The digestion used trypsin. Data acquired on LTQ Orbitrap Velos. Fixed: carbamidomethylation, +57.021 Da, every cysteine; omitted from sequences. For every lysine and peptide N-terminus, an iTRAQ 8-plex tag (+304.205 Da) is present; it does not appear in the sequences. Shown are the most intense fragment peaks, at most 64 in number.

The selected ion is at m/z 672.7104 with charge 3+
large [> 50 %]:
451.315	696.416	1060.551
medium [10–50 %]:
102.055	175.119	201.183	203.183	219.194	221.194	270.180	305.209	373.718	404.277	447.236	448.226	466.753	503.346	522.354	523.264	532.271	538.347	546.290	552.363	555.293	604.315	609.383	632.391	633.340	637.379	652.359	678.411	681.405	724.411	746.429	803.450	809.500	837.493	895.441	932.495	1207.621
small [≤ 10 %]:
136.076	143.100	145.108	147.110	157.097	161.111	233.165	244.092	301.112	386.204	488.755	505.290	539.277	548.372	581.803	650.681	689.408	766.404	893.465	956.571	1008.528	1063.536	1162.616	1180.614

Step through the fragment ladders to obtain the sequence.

Precursor m/z = 672.7104, charge = 3+, neutral mass = 2015.109 Da.

y series, read from the C-terminus, beginning at water plus a proton (19.018):
y1 451.315: +432.297 = K(+304.21)
y2 538.347: +87.032 = S
y3 609.383: +71.036 = A
y4 696.416: +87.033 = S
y5 809.500: +113.084 = L/I
y6 956.571: +147.071 = F
Remainder from the last y ion to MH+: 1059.55 = a stretch that the mass alone does not identify

b series, read from the N-terminus, beginning at a proton (1.007):
b1 404.277: +403.270 = V with the terminal +304.21
b2 503.346: +99.069 = V
b3 632.391: +129.045 = E
b4 689.408: +57.017 = G
b5 803.450: +114.042 = N
b6 932.495: +129.045 = E
b7 1060.551: +128.056 = Q
b8 1207.621: +147.070 = F

Record: peptide VVEGNEQFISASK, matched; mass 2015.115 Da, calculated. The ladders do not distinguish L from I.

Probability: 0.99
What each peak is:
y1 +K: 451.315
y2 +S: 538.347
y3 +A: 609.383
y4 +S: 696.416
y5 +I: 809.500
y6 +F: 956.571
b1 +V: 404.277
b2 +V: 503.346
b3 +E: 632.391
b4 +G: 689.408
b5 +N: 803.450
b6 +E: 932.495
b7 +Q: 1060.551
b8 +F: 1207.621
y4-H2O: 678.411
int. NE: 244.092
int. EGN: 301.112
imm(E): 102.055
tag ion: 305.209